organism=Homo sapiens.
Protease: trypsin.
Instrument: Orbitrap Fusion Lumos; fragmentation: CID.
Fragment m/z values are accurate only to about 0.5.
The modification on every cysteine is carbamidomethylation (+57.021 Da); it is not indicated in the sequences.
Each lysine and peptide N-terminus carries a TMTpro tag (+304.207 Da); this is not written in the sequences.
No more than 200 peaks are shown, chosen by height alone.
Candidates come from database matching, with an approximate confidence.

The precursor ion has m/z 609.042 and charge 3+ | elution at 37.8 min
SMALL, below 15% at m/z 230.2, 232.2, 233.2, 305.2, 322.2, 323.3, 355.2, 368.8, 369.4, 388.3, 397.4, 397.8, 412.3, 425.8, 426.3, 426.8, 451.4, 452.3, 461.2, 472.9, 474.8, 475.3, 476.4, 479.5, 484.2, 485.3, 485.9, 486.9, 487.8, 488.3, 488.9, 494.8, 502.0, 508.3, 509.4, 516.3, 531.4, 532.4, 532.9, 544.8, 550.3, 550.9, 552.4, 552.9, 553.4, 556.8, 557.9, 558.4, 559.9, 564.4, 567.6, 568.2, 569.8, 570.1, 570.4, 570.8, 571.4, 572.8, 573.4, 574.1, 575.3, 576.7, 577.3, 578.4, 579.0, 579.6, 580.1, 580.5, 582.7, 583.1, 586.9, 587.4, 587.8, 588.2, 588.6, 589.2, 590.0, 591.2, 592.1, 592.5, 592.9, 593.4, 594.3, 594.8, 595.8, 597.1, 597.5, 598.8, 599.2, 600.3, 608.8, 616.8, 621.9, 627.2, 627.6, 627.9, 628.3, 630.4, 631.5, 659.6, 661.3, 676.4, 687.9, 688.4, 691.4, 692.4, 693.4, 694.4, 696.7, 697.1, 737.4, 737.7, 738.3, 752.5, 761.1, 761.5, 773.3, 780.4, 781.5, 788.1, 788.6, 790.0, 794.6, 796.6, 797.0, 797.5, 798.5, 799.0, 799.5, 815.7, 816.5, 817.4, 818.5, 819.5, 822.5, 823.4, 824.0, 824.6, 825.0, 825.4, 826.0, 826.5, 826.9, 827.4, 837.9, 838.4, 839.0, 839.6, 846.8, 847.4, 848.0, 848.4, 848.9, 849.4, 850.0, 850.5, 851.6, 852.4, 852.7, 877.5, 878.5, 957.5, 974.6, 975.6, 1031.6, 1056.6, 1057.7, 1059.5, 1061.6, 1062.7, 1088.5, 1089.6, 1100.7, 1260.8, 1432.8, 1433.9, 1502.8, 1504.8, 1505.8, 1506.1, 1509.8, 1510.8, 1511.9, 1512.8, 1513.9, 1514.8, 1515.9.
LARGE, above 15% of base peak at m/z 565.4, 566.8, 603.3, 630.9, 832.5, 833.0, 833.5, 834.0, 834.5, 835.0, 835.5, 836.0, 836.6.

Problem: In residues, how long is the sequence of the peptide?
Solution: Length: 10 residues.

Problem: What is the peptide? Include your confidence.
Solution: KGGPPSQGGK 99%

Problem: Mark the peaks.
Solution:
451.4 y1
508.3 y2
565.4 y3
693.4 y4
780.4 y5
877.5 y6
974.6 y7
487.8 y7^2+
1031.6 y8
1088.5 y9
369.4 b1^2+
397.8 b2^2+
851.6 b3
426.3 b3^2+
566.8 b6^2+
630.9 b7^2+
659.6 b8^2+
676.4 y4-NH3
833.5 b3-H2O
603.3 parent-H2O^3+
452.3 y1 isotope
694.4 y4 isotope
781.5 y5 isotope
878.5 y6 isotope
975.6 y7 isotope
1089.6 y9 isotope

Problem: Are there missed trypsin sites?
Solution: The number of missed sites is 1: after K1.

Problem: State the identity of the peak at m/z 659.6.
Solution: m/z 659.6 is due to b8^2+, that is, the first 8 residues (KGGPPSQG), charge 2+.